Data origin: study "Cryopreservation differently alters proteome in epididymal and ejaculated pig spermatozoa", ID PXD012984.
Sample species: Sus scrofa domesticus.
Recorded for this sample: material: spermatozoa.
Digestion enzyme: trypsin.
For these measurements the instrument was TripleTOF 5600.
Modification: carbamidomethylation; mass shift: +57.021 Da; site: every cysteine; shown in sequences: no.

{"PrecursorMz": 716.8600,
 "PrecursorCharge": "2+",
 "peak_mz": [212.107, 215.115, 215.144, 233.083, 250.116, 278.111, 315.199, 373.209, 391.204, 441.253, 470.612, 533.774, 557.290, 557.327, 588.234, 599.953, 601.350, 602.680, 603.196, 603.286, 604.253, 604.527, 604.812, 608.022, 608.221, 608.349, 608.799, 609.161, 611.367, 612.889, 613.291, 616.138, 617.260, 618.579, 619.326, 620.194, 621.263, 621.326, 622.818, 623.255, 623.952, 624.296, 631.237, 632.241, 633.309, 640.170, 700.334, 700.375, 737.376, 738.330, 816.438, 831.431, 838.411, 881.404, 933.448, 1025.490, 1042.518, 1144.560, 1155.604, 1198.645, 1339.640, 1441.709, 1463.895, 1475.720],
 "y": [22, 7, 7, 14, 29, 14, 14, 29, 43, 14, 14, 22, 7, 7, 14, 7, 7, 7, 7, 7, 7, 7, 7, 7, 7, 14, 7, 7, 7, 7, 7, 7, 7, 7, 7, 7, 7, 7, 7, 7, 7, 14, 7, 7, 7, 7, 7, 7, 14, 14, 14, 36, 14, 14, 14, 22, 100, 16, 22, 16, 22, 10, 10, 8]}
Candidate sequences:
- NYIPNPDFVPEK, high, 90%
Mods: none
Formula: C67H97N15O20
Matched intensity: 34%
Bonds covered: 4 of 11
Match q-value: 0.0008
Order not fixed by the main ion series: N1-Y2, P4-N5, P6-V9, P10-K12
Annotated peaks: 250.116: a2, 278.111: b2, 373.209: y3, 391.204: b3, 831.431: y7, 1025.490: y9-NH3, 1042.518: y9, 1155.604: y10